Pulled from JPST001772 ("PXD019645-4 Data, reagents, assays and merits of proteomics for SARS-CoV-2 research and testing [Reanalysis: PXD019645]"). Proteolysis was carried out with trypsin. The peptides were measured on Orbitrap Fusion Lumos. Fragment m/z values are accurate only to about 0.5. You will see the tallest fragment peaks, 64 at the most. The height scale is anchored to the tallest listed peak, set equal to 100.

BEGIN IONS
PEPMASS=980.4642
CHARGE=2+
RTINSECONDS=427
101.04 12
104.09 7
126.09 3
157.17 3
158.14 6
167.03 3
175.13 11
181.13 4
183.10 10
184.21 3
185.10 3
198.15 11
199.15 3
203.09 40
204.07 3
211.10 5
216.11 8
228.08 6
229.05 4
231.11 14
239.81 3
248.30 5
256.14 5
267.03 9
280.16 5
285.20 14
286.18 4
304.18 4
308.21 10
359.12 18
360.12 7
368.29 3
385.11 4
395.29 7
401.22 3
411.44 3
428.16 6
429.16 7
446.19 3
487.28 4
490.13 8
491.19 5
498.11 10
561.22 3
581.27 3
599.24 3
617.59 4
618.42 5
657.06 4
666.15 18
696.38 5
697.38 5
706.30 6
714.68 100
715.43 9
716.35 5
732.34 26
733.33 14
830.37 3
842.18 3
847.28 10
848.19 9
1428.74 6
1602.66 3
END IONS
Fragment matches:
y_1+ +R: 175.13
y_2+ +E: 304.18
y_3+ +W: 490.13
y_4+ +K: 618.42
y_5+ +N: 732.34
y_6+ +D: 847.28
y_11++: 666.15
y_12++ +P: 714.68
b_2+ +MV: 231.11
b_3+ +Q: 359.12
b_4+ +S: 446.19
y_1-NH3+: 158.14
y_5-NH3+: 715.43
y_6-NH3+: 830.37
b_4-H2O+: 428.16
b_4-NH3+: 429.16
a_2+: 203.09
y_5-NH3+ 13C: 716.35
y_5+ 13C: 733.33
ID: MVQSSPPISGEDNKWER (confidence 0.99)
Molecular formula: C83H130N24O29S
Calculated monoisotopic mass: 1958.9156 Da
Precursor mass error: -0.9 ppm
Matched intensity: 56%
Cleavages seen: 11 of 16
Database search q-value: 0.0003
Measured neutral mass: 1958.914 Da